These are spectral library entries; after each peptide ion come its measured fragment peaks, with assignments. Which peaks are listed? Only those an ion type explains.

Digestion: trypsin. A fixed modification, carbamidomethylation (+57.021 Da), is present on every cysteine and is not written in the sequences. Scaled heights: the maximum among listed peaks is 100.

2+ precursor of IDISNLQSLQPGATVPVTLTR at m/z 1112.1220
158.09	2	y1-17
175.12	18	y1
201.12	9	a2
202.08	8	int(SN)
229.12	15	b2
242.15	6	int(LQ)
280.17	5	int(TVP-18)
298.18	6	int(TVP)
315.17	23	int(ISN)
329.18	6	int(LQS)
342.20	3	b3
411.22	6	b4-18
428.25	4	int(ISNL)
429.23	7	b4
490.29	5	y4
525.27	11	b5-18
526.25	7	b5-17
543.28	36	b5
656.37	10	b6
669.39	4	y6-17
686.42	100	y6
785.49	4	y7
853.45	4	b8-18
1014.59	4	y10
1094.63	3	y11-17
1221.68	28	y12-18
1239.72	23	y12
1352.80	8	y13
1439.83	43	y14
1550.86	7	y15-17
1567.89	12	y15
Confidence in the match: 99%